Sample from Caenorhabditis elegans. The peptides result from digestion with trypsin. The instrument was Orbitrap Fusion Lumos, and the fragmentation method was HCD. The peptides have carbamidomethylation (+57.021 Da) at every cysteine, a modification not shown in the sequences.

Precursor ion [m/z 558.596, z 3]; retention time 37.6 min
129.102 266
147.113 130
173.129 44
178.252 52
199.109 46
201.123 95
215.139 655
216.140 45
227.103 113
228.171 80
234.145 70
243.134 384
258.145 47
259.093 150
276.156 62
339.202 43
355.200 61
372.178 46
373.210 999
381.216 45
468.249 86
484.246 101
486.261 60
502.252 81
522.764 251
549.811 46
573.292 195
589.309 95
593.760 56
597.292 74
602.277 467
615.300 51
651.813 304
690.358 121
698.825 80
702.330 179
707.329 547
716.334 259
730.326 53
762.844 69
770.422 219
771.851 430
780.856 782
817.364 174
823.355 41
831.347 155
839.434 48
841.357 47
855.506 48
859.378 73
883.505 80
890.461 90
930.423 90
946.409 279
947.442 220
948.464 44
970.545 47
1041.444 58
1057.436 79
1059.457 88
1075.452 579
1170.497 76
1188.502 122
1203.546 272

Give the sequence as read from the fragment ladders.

Precursor m/z = 558.596, charge = 3+, neutral mass = 1672.766 Da.

Take water plus a proton (19.018) as the start and read the y series from the C-terminus:
y1 147.113: +128.095 = K
y2 276.156: +129.043 = E
y3 373.210: +97.054 = P
y4 502.252: +129.042 = E
y5 573.292: +71.040 = A
y6 702.330: +129.038 = E
y7 817.364: +115.034 = D
y8 946.409: +129.045 = E
y9 1075.452: +129.043 = E
y10 1203.546: +128.094 = K
Remaining mass between the last y ion and MH+: 470.23 = residues left unassigned

Stepping through the b ions from the N-terminus, beginning from a proton (1.007):
b2 243.134: +242.127 = a gap consistent with E + L/I, or K + N
b3 372.178: +129.044 = E

Across the two ladders, b 372.178 to the complement of y 1203.546: 99.06 = V

Reading, N- to C-terminus: {242.127}EVKEEDEAEPEK (unresolved stretches are given as masses).

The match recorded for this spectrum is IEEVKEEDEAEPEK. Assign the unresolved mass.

Gap 242.127 -> IE (242.127)
Peptide mass: 1672.768 Da (calculated).

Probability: 0.99
Interpreted peaks:
ion	m/z
y1 +K	147.113
y2 +E	276.156
y3 +P	373.210
y4 +E	502.252
y5 +A	573.292
y6 +E	702.330
y7 +D	817.364
y8 +E	946.409
y9 +E	1075.452
y10 +K	1203.546
y10++	602.277
y11++ +V	651.813
y12++ +E	716.334
y13++ +E	780.856
b2 +IE	243.134
b3 +E	372.178
y1-H2O	129.102
y2-H2O	258.145
y3-H2O	355.200
y4-H2O	484.246
y9-H2O	1057.436
y10-NH3++	593.760
y12-H2O++	707.329
y13-H2O++	771.851
a2	215.139
EP-CO internal	199.109
EP internal	227.103
VK internal	228.171
EE internal	259.093
EEVK internal	486.261
a2 isotope	216.140